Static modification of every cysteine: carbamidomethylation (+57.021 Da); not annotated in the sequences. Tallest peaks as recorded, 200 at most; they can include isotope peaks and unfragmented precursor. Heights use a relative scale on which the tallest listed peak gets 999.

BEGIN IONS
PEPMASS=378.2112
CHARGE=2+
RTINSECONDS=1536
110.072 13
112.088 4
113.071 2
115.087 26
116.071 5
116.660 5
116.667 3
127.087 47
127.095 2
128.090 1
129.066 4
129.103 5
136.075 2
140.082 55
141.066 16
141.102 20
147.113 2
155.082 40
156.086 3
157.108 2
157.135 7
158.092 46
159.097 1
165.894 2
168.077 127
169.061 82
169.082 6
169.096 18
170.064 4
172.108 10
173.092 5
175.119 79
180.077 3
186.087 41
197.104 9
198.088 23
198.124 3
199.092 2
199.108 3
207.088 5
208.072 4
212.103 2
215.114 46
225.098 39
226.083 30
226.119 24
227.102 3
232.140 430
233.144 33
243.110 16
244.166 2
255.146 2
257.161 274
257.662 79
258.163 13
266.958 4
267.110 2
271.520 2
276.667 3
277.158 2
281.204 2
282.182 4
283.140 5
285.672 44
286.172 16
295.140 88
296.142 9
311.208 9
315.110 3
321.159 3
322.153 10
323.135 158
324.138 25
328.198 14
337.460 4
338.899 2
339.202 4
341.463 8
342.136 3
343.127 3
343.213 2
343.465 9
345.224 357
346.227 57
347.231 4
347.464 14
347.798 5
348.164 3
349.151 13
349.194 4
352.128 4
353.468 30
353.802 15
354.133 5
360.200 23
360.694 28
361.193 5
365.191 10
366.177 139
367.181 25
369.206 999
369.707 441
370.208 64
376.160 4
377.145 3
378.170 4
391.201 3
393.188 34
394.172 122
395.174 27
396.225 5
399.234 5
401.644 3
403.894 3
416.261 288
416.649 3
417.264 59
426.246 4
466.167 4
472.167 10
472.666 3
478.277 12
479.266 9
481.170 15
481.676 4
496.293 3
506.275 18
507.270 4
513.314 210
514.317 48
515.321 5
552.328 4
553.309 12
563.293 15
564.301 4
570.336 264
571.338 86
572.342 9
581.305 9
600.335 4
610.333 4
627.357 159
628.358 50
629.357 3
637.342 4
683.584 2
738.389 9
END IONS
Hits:
* QGGPALGR, firm, 99%
Mods: none; Chemical formula: C31H54N12O10; Calculated mass: 754.4086 Da; Protein match: CD70 antigen (CD70, P32970); Position in protein: 76-83
Peaks accounted for: 112.088 (R-NH3 immonium) | 127.087 (internal-GP-CO) | 128.090 (internal-GP-CO iso1) | 141.102 (internal-PA-CO) | 155.082 (internal-GP) | 156.086 (internal-GP iso1) | 157.108 (y1-H2O+) | 158.092 (a2+) | 159.097 (a2+ iso1) | 168.077 (b2-H2O+) | 169.061 (b2-NH3+) | 169.082 (b2-H2O+ iso1) | 169.096 (internal-PA) | 170.064 (b2-NH3+ iso1) | 175.119 (y1+) | 186.087 (b2+) | 212.103 (internal-GGP) | 215.114 (a3+) | 225.098 (b3-H2O+) | 226.083 (b3-NH3+) | 226.119 (internal-GPA) | 232.140 (y2+) | 233.144 (y2+ iso1) | 243.110 (b3+) | 257.161 (y5++) | 257.662 (y5++ iso1) | 258.163 (y5++ iso2) | 277.158 (y6-NH3++) | 282.182 (internal-PAL) | 283.140 (internal-GGPA) | 285.672 (y6++) | 286.172 (y6++ iso1) | 322.153 (b4-H2O+) | 323.135 (b4-NH3+) | 324.138 (b4-NH3+ iso1) | 328.198 (y3-NH3+) | 339.202 (internal-GPAL) | 345.224 (y3+) | 346.227 (y3+ iso1) | 347.231 (y3+ iso2) | 369.206 (p-H2O++) | 369.707 (p-H2O++ iso1) | 370.208 (p-H2O++ iso2) | 393.188 (b5-H2O+) | 394.172 (b5-NH3+) | 395.174 (b5-NH3+ iso1) | 399.234 (y4-NH3+) | 416.261 (y4+) | 417.264 (y4+ iso1) | 496.293 (y5-NH3+) | 506.275 (b6-H2O+) | 513.314 (y5+) | 514.317 (y5+ iso1) | 515.321 (y5+ iso2) | 553.309 (y6-NH3+) | 563.293 (b7-H2O+) | 564.301 (b7-H2O+ iso1) | 570.336 (y6+) | 571.338 (y6+ iso1) | 572.342 (y6+ iso2) | 581.305 (b7+) | 610.333 (y7-NH3+) | 627.357 (y7+) | 628.358 (y7+ iso1) | 629.357 (y7+ iso2)

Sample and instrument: The sample was prepared from Homo sapiens. Ions fragmented via HCD.